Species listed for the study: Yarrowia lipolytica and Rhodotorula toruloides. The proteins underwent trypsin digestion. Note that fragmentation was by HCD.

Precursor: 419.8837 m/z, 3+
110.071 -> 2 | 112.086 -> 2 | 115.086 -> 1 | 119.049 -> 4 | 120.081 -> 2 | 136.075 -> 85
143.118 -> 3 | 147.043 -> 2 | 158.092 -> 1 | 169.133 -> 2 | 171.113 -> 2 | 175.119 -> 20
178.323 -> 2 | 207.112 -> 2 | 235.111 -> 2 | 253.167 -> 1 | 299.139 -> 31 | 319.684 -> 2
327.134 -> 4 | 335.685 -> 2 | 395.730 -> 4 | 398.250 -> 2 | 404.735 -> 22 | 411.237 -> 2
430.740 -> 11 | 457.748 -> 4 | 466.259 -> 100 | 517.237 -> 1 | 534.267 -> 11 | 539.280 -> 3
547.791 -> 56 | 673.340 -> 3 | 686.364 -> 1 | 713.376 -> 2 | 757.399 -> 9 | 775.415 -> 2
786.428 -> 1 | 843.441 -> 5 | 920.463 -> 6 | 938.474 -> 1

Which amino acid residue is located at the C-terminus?
Arginine, symbol R.

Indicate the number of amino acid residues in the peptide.
A total of 10 residues.

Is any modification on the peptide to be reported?
None.

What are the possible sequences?
YYAGIRPFDR (almost certain)

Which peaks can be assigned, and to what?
{"175.12": "y1+", "534.27": "y4+", "430.74": "y7++", "466.26": "y8++", "547.79": "y9++", "327.13": "b2+", "158.09": "y1-NH3+", "517.24": "y4-NH3+", "673.34": "y5-NH3+", "786.43": "y6-NH3+", "843.44": "y7-NH3+", "457.75": "y8-NH3++", "539.28": "y9-NH3++", "299.14": "a2+", "143.12": "internal GI-CO", "171.11": "internal GI", "398.25": "internal AGIR", "112.09": "imm. R-NH3", "120.08": "imm. F", "136.08": "imm. Y"}

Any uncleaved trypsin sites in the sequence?
The peptide contains none.

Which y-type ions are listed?
y1, y4, y7, y8 and y9.

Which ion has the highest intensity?
m/z 466.259 = y8++; the last 8 residues (AGIRPFDR), charge 2+.